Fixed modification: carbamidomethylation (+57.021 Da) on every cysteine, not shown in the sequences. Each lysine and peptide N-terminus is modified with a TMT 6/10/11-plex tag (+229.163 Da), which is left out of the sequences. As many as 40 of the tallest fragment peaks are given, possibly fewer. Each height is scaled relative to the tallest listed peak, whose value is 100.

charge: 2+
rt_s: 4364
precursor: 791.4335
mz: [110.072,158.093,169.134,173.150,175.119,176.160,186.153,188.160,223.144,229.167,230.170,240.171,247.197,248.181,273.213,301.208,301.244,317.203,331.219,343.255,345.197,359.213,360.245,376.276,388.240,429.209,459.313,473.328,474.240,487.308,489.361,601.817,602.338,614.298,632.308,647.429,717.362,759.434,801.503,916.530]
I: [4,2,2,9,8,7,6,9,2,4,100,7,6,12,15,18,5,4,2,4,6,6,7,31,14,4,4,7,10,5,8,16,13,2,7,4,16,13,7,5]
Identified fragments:
ion	m/z
y1 +K	376.28
y2 +L	489.36
y4 +GT	647.43
b1 +A	301.21
b2 +S	388.24
b3 +V	487.31
b4 +D	602.34
b5 +D	717.36
y6-64	801.50
y7-64	916.53
a1	273.21
a2	360.25
a3	459.31
precursor-64(2+)	759.43
tag ion	230.17
Rank 1: ASVDDM[Oxidation]AGTLK - 99%
Modifications: oxidation on M6 | Bonds covered: 8 of 10

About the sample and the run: Sampled organism(s): Emiliania huxleyi. Cleaved with trypsin. Acquisition details: instrument Q Exactive HF, fragmentation HCD.